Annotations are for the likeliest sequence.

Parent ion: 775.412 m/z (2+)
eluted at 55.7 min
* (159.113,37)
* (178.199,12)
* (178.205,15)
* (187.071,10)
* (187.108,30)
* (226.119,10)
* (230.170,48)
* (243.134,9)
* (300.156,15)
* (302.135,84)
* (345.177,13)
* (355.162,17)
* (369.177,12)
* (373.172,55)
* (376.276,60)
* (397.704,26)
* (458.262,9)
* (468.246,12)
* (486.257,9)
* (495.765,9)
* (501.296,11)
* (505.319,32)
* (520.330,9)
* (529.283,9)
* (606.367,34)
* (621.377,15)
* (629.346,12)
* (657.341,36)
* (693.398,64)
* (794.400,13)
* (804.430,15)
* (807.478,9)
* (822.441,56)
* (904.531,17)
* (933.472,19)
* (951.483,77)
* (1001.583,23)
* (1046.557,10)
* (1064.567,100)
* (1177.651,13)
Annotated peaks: {"376.276": "y1 +K(+229.16)", "505.319": "y2 +E", "606.367": "y3 +T", "693.398": "y4 +S", "822.441": "y5 +E", "951.483": "y6 +E", "1064.567": "y7 +L", "1177.651": "y8 +I", "187.108": "b2 +SV", "302.135": "b3 +D", "373.172": "b4 +A", "486.257": "b5 +I", "804.430": "y5-18", "933.472": "y6-18", "1046.557": "y7-18", "355.162": "b4-18", "468.246": "b5-18", "159.113": "a2", "345.177": "a4", "458.262": "a5", "187.071": "DA internal", "243.134": "LE internal", "300.156": "DAI internal", "230.170": "intact tag"}
Hits: {"SVDAILEESTEK(+229.16)": 0.99}
PTMs: a TMT 6/10/11-plex tag on K12 | Formula: C63[13C]4H113N14[15N]O26 | Explained intensity: 78% | Cleavages seen: 10 of 11 | Precursor neutral mass: 1548.809 Da | Order taken from the database: S1-V2

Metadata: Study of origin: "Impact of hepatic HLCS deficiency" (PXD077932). The sample was sourced from Mus musculus. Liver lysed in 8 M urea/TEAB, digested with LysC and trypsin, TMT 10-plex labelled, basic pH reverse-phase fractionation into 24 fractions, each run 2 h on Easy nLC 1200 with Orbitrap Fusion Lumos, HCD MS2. Sample details: run type: fraction series; material: liver; genotype: Hlcs floxed; time: 24 h fasted; tmt mix: eGFP-injected control and iCre-injected Hlcs liver knockout; fraction: 4. Cleaved with trypsin. Instrument: Orbitrap Fusion Lumos (fragmentation by HCD).